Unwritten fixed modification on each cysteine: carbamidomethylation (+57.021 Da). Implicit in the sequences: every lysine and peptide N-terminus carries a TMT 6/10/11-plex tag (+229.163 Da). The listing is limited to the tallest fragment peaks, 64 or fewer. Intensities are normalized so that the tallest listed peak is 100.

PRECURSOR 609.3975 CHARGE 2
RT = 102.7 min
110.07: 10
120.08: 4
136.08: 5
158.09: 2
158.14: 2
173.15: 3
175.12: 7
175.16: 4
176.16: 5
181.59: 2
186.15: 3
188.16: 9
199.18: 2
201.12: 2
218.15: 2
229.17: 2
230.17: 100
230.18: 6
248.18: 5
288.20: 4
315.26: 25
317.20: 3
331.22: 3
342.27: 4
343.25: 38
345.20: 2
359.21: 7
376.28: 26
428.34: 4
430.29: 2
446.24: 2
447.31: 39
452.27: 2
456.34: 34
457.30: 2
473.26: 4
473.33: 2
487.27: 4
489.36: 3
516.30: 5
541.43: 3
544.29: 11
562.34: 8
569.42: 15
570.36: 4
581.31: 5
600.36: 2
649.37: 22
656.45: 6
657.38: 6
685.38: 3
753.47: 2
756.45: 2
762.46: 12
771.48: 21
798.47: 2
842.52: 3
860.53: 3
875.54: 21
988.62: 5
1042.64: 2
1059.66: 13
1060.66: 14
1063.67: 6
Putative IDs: {"ILISDAK": "very strong"}
Modified residues: only the fixed ones; Chemical formula: C50[13C]8H102N10[15N]2O15; Precursor error: +0.6 ppm; Share of listed intensity explained: 66%; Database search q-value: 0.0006; Residues the ladder does not order: none
Labelled peaks: int. IS 201.12; cleaved tag 230.17; a1 315.26; b1 343.25; y1 376.28; a2 428.34; y2-NH3 430.29; y2 447.31; b2 456.34; a3 541.43; y3 562.34; b3 569.42; y4 649.37; b4 656.45; b5-H2O 753.47; y5 762.46; b5 771.48; b6 842.52; y6 875.54

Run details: The sample originates from Sus scrofa domesticus. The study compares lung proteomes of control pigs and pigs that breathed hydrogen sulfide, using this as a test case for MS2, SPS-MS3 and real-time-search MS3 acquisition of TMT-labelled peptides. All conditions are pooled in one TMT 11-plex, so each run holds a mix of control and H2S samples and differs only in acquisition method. Sample details: material: lung tissue; tmt mix: control and hydrogen sulfide inhalation lung samples; fraction: fraction 4. The protease here was trypsin. Fragment spectra were generated by HCD and measured on Orbitrap Fusion Lumos.